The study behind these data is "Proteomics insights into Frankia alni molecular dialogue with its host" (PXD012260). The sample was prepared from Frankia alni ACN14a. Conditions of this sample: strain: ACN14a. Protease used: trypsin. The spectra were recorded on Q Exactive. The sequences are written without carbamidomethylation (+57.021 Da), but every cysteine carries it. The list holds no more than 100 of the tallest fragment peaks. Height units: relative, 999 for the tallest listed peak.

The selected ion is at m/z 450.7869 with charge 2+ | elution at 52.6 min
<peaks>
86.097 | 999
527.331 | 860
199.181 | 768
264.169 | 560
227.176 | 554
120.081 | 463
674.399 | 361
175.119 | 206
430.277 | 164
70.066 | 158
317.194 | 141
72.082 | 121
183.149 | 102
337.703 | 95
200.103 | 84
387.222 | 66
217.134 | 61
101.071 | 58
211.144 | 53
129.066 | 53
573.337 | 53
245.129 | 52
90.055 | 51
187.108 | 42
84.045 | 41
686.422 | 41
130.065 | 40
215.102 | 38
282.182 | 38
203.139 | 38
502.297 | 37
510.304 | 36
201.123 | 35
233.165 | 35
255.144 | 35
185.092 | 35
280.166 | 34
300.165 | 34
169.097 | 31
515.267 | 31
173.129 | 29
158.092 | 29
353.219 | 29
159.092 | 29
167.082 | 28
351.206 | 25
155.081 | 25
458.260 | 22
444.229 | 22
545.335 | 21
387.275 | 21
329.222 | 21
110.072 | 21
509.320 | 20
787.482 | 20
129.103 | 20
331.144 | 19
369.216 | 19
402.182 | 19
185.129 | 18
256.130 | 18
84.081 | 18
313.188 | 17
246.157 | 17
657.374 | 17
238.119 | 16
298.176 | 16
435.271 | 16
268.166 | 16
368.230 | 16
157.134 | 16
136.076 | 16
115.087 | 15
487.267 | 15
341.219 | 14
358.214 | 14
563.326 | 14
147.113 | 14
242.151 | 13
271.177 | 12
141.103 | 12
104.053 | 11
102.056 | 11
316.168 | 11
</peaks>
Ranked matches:
1. LLFPIAAR - 99%
Mods: none
Error: -0.0 ppm
Backbone bonds with an ion: 7 of 7
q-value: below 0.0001
Protein's organism: Frankia alni
Neutral mass: 899.559 Da
Marked peaks: 86.10 -> Imm-L/I; 527.33 -> y5; 199.18 -> a2; 264.17 -> y5^2; 227.18 -> b2; 120.08 -> Imm-F; 674.40 -> y6; 175.12 -> y1; 430.28 -> y4; 70.07 -> Imm-P; 317.19 -> y3; 183.15 -> PI-28 internal; 337.70 -> y6^2; 217.13 -> FP-28 internal; 211.14 -> PI internal; 245.13 -> FP internal; 282.18 -> PIA internal; 510.30 -> y5-17; 300.17 -> y3-17; 158.09 -> y1-17; 353.22 -> PIAA internal; 787.48 -> y7; 185.13 -> IA internal; 246.16 -> y2; 657.37 -> y6-17; 157.13 -> IA-28 internal; 358.21 -> LFP internal